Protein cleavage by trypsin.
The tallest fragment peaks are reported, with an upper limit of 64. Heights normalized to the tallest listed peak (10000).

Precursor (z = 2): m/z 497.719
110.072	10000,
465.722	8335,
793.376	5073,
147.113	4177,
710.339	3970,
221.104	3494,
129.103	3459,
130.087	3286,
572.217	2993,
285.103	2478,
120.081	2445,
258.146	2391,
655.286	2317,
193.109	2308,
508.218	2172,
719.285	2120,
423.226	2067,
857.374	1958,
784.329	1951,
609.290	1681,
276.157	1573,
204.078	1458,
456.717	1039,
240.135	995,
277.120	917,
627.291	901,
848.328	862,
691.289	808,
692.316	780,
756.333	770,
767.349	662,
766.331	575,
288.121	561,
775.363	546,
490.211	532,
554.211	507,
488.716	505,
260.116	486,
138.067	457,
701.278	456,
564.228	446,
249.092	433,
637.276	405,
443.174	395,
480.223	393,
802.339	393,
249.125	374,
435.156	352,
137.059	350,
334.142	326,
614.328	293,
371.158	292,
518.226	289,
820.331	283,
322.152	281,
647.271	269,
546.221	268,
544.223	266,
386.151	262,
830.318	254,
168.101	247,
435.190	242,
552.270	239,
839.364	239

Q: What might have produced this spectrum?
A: {"HM(+15.99)TGEFEK": 0.99}

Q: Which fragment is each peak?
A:
y1+ 147.113
y2+ 276.157
y3+ 423.226
y4+ 552.270
y5+ 609.290
y6+ 710.339
y7+ 857.374
b2+ 285.103
b3+ 386.151
b4+ 443.174
b5+ 572.217
b6+ 719.285
b7+ 848.328
y1-H2O+ 129.103
y1-NH3+ 130.087
y2-H2O+ 258.146
y7-CH4SO+ 793.376
y7-H2O+ 839.364
b2-CH4SO+ 221.104
b3-CH4SO+ 322.152
b5-CH4SO+ 508.218
b5-H2O+ 554.211
b6-CH4SO+ 655.286
b6-H2O+ 701.278
b7-CH4SO+ 784.329
b7-H2O+ 830.318
a5+ 544.223
a6+ 691.289
a7+ 820.331
precursor-CH4SO++ 465.722
precursor-H2O++ 488.716
M(+15.99)T internal 249.092
EF-CO internal 249.125
EF internal 277.120
TGE internal 288.121
GEF internal 334.142
M(+15.99)TGE internal 435.156
TGEF internal 435.190
imm H 110.072
imm F 120.081

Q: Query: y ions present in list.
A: y1, y2, y3, y4, y5, y6 and y7.

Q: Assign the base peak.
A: m/z: 110.072 | Ion: imm H | Description: the immonium ion of histidine

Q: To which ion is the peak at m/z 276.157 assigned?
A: Ion: y2+. m/z: 276.157. Corresponds to the last 2 residues (EK), charge 1+.